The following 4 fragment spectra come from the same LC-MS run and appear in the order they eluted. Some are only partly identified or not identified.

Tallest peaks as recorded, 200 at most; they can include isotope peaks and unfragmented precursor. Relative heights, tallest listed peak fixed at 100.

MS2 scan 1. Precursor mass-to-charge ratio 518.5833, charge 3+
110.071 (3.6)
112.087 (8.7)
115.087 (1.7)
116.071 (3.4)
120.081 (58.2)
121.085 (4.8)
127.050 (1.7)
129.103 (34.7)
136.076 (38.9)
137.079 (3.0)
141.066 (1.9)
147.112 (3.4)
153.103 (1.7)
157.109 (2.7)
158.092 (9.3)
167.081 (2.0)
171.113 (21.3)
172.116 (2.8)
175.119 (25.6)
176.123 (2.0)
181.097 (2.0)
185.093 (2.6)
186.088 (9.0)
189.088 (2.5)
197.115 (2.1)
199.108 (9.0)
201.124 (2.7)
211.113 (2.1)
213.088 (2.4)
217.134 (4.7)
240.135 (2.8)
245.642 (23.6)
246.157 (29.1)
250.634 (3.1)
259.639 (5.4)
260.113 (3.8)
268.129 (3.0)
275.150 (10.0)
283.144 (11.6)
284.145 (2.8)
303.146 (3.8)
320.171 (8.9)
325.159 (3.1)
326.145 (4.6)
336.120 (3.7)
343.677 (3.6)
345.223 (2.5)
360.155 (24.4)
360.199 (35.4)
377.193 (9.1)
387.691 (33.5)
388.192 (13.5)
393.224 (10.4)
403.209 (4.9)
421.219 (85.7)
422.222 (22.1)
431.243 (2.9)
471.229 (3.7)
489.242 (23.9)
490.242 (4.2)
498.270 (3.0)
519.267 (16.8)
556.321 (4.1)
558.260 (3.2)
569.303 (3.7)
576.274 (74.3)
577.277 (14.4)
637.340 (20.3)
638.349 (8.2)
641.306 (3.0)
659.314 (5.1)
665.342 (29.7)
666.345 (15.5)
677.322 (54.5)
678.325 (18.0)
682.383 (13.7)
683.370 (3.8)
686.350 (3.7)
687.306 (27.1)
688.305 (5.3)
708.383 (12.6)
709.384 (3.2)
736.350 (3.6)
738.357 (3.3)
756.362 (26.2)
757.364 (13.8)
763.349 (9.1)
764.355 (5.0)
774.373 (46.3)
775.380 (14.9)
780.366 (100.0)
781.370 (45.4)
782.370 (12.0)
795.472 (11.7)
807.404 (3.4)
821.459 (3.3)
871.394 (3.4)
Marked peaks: 780.366 [b6]; 421.219 [b3]; 576.274 [y5]; 120.081 [Imm-F]; 677.322 [y6]; 774.373 [y7]; 781.370 [b6 13C]; 136.076 [Imm-Y]; 360.199 [y3]; 387.691 [y7(2+)]; 665.342 [b5]; 756.362 [y7-H2O]; 175.119 [y1]; 360.155 [int(PFD)]; 489.242 [y4]; 422.222 [b3 13C]; 171.113 [int(TP-CO)]; 678.325 [y6 13C]; 666.345 [b5 13C]; 775.380 [y7 13C]; 577.277 [y5 13C]; 757.364 [y7-H2O 13C]; 388.192 [y7(2+) 13C]; 782.370 [b6 13C2]; 393.224 [a3]; 158.092 [y1-NH3]; 186.088 [int(GQ)]; 199.108 [int(TP)]; 320.171 [b2]; 112.087 [Imm-R-NH3]; 259.639 [b4(2+)]; 659.314 [y6-H2O]; 403.209 [b3-H2O]; 121.085 [Imm-F 13C]; 490.242 [y4 13C]; 303.146 [b2-NH3]; 471.229 [y4-H2O]; 871.394 [y8-H2O]; 558.260 [y5-H2O]; 250.634 [b4-H2O(2+)]; 137.079 [Imm-Y 13C]; 172.116 [int(TP-CO) 13C]; 157.109 [y1-H2O]; 185.093 [int(DP-CO)]; 189.088 [int(TS)]; 213.088 [int(DP)]; 211.113 [b3(2+)]; 181.097 [int(TP-H2O)]; 176.123 [y1 13C]
Match: RYTPFDPTSEGQR, probability 99%

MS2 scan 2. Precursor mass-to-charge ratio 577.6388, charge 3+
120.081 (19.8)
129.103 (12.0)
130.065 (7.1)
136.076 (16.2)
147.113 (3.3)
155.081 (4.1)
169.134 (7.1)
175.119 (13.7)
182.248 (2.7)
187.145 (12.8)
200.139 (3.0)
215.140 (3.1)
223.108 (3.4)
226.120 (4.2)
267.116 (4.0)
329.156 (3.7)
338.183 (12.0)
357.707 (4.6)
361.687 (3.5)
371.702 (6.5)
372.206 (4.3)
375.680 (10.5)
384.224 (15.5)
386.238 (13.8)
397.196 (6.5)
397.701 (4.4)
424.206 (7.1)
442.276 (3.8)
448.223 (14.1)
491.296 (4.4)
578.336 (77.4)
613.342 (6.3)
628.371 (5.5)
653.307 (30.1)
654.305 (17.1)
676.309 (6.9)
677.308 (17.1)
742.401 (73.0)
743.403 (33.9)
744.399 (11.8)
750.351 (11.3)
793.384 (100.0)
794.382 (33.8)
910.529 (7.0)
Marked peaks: 793.384 [y7]; 742.401 [b6]; 743.403 [b6 13C]; 794.382 [y7 13C]; 120.081 [b2-NH3(2+)]; 136.076 [Imm-Y]; 175.119 [y1]; 338.183 [y2]; 744.399 [b6 13C2]; 397.196 [y7(2+)]; 371.702 [b6(2+)]; 397.701 [y7(2+) 13C]; 372.206 [b6(2+) 13C]; 226.120 [int(PGA)]; 155.081 [int(PG)]; 442.276 [b4]
Match: VRVSWNPVPGATEYR, probability 90%

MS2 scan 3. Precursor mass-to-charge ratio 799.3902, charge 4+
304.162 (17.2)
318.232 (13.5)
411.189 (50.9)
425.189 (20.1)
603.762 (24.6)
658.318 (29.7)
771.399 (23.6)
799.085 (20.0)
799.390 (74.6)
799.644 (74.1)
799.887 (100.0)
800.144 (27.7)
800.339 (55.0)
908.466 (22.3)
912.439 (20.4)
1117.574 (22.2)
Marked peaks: 799.390 [prec(4+)]; 799.644 [prec(4+) 13C]; 658.318 [y6]; 603.762 [b10(2+)]; 771.399 [y7]; 908.466 [y8]; 425.189 [b7(2+)]; 304.162 [y2]
Match: YGGRDYHLDEFEANKILHQHLGAPEER, probability 60%; else none of these, probability 40%

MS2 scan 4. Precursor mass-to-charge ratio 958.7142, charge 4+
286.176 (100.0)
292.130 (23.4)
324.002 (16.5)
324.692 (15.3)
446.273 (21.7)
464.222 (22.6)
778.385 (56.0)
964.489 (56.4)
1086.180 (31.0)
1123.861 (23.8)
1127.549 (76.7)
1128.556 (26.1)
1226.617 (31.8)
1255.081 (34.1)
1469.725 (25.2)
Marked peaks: 286.176 [b3]; 1127.549 [y9]; 964.489 [y8]; 778.385 [y6]; 1226.617 [y10]; 1128.556 [y9 13C]; 1469.725 [y13]; 464.222 [int(PQTH)]; 446.273 [y3]
Match: TAIYQPQTHPQPAPYGHC[+57.0215]VTDSGVVYSVGM[+15.9949]QWLK, probability 60%; else none of these, probability 40%

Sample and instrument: Sample origin: Mus musculus. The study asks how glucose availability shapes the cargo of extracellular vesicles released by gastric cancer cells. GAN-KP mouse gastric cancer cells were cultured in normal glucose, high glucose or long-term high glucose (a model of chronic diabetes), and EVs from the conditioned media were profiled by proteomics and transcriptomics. Sample conditions: strain: GAN-KP gastric cancer cells; material: extracellular vesicles from conditioned medium. For digestion, trypsin was used. Instrument of acquisition: Q Exactive.